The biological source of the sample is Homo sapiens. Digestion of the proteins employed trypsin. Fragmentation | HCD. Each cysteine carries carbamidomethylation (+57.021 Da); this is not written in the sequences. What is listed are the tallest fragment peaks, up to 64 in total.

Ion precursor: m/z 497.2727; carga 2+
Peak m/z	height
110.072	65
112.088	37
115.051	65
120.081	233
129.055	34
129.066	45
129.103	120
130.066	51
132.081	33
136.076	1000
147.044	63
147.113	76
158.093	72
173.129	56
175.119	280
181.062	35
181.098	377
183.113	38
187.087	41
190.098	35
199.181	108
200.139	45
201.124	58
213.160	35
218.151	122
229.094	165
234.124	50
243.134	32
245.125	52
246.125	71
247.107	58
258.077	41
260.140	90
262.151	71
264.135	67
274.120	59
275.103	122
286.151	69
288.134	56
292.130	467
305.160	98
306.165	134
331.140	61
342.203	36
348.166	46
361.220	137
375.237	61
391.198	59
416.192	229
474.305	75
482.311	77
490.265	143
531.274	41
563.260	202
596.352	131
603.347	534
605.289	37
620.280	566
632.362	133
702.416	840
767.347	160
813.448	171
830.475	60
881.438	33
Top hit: YQVLEVSR (99%)
Chemical formula: C44H72N12O14
Error: +1.8 ppm
Explained intensity: 49%
Backbone bonds with an ion: 7 of 7
From protein: Beta-1,4-galactosyltransferase 2 (B4GALT2, O60909)
Location: 344-351
Species: Homo sapiens
Measured neutral mass: 992.531 Da
Residues whose order the peaks leave open: none
Marked peaks: R-NH3 immonium = 112.088, Y immonium = 136.076, y(1)-NH3 = 158.093, y(1) = 175.119, internal VL = 213.160, internal LE = 243.134, y(2)-NH3 = 245.125, y(2) = 262.151, a(2) = 264.135, b(2)-H2O = 274.120, b(2)-NH3 = 275.103, b(2) = 292.130, internal VLE = 342.203, y(3) = 361.220, b(3) = 391.198, y(4) = 490.265, y(5) = 603.347, y(6) = 702.416, y(7)-NH3 = 813.448, y(7) = 830.475